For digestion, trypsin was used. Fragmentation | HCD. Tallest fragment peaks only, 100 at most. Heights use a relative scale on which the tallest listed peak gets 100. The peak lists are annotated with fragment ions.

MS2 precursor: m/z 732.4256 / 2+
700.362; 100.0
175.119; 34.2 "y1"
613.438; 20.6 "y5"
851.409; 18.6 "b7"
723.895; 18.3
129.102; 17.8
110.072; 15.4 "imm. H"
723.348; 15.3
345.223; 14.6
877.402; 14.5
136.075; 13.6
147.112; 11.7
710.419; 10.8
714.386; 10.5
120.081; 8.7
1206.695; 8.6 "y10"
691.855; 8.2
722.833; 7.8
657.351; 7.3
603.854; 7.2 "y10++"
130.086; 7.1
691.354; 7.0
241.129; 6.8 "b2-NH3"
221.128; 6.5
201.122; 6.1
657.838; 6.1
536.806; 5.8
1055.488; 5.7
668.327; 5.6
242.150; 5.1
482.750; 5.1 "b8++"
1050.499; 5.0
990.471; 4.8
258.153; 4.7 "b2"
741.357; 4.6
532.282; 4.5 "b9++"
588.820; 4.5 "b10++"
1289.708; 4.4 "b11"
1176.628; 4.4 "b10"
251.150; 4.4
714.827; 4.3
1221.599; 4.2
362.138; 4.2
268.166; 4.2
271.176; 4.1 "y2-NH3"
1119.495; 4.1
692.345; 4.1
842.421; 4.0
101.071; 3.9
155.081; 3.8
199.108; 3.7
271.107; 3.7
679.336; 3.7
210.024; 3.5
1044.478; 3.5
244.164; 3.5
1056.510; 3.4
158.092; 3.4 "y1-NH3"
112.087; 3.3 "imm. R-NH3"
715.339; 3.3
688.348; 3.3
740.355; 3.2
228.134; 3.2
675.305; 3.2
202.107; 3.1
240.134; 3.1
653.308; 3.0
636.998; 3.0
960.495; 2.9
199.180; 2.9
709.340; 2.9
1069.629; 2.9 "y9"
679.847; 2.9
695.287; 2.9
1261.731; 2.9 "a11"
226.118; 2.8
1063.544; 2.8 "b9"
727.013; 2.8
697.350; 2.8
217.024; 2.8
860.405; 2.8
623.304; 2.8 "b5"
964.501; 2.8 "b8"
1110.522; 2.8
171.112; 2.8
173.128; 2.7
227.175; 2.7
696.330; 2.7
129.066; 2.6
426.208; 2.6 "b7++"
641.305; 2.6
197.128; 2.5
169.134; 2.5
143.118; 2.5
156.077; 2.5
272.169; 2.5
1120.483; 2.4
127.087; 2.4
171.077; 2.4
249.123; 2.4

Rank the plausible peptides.
TRHNNLDLVIIR, probability 0.99

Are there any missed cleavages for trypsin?
missed=1; after R2.